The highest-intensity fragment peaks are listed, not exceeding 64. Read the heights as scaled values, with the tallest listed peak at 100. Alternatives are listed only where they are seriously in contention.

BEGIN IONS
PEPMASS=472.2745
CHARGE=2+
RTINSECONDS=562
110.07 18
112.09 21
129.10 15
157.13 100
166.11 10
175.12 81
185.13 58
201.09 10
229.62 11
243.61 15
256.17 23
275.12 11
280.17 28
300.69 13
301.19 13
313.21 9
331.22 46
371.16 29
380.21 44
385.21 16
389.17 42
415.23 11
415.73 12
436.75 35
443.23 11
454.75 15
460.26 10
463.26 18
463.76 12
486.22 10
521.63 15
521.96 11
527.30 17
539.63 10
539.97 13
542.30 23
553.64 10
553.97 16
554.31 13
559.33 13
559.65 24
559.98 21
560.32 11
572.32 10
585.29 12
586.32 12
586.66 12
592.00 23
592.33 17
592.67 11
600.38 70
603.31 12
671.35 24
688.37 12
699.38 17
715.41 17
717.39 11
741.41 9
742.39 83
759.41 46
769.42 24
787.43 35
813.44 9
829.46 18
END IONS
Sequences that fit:
1. ALAEVERR	0.90
PTMs: none; Elemental formula: C39H70N14O13; Calculated mass: 942.5247 Da; Explained intensity: 53%; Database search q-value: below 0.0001; From protein: Glycosyl hydrolase family 98 putative carbohydrate binding module (Amuc_1438, B2UKY7); Residues: 457-464; Protein's organism: Akkermansia muciniphila; Neutral mass: 942.534 Da; Stretches of unproven order: none
Fragment annotation:
- 175.12: y1
- 331.22: y2
- 460.26: y3
- 559.33: y4
- 280.17: y4++
- 688.37: y5
- 759.41: y6
- 380.21: y6++
- 436.75: y7++
- 185.13: b2
- 256.17: b3
- 385.21: b4
- 769.42: b7
- 313.21: y2-H2O
- 443.23: y3-NH3
- 542.30: y4-NH3
- 671.35: y5-NH3
- 741.41: y6-H2O
- 742.39: y6-NH3
- 157.13: a2
- 463.26: precursor-H2O++
- 463.76: precursor-NH3++
- 201.09: int AE
- 112.09: immonium R-NH3

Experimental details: The sample is from Akkermansia muciniphila ATCC BAA-835. Sample conditions: strain: MucT (ATCC BAA-835); material: cells; medium: basal medium; treatment: vehicle control; time: 21 h. Digest: trypsin. Acquired on Orbitrap Exploris 480 with HCD.